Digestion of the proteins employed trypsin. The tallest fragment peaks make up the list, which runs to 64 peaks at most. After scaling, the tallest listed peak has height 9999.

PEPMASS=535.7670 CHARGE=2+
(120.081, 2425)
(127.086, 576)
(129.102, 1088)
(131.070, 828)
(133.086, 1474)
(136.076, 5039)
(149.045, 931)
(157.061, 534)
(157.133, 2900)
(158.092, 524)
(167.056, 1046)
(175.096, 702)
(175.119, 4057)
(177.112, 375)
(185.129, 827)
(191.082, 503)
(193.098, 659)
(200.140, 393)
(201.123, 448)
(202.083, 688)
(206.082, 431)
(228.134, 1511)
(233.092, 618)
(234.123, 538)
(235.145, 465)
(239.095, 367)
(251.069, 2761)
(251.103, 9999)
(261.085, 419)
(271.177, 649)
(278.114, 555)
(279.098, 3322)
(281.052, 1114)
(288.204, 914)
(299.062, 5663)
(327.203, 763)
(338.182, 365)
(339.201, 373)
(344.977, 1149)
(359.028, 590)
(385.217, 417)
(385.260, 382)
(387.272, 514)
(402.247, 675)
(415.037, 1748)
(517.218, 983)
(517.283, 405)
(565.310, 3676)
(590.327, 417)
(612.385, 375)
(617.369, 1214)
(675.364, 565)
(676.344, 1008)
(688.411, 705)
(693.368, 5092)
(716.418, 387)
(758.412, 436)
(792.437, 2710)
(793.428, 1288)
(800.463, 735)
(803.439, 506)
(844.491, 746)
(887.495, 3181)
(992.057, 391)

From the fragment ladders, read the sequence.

The precursor is at m/z 535.7670, its charge is 2+, and its neutral mass is 1069.519 Da.

y ions, from the C-terminus, starting at water plus a proton (19.018):
y1 175.119: +156.101 = R
y2 288.204: +113.085 = L/I
y3 402.247: +114.043 = N
y4 565.310: +163.063 = Y
y5 693.368: +128.058 = Q
y6 792.437: +99.069 = V
Step from the final y ion to the whole peptide (MH+): 278.09 = a gap that fits D + Y, or F + M, or M + M(+15.99) (order open)

Result: <gap 278.09>VQYNLR, incomplete where a mass is shown. L is written for L/I.

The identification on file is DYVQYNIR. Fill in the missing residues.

- DY: calculated 278.090, observed 278.09
Calculated mass 1069.519 Da; observed 1069.519 Da.

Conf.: high, 99%
Marked peaks:
- Y immonium, 136.08
- y1-NH3, 158.09
- y1, 175.12
- internal-VQ-CO, 200.14
- internal-VQ, 228.13
- a2, 251.10
- b2-H2O, 261.09
- y2-NH3, 271.18
- internal-YN, 278.11
- b2, 279.10
- y2, 288.20
- y3-NH3, 385.22
- y3, 402.25
- y4, 565.31
- y5-NH3, 676.34
- y5, 693.37
- y6, 792.44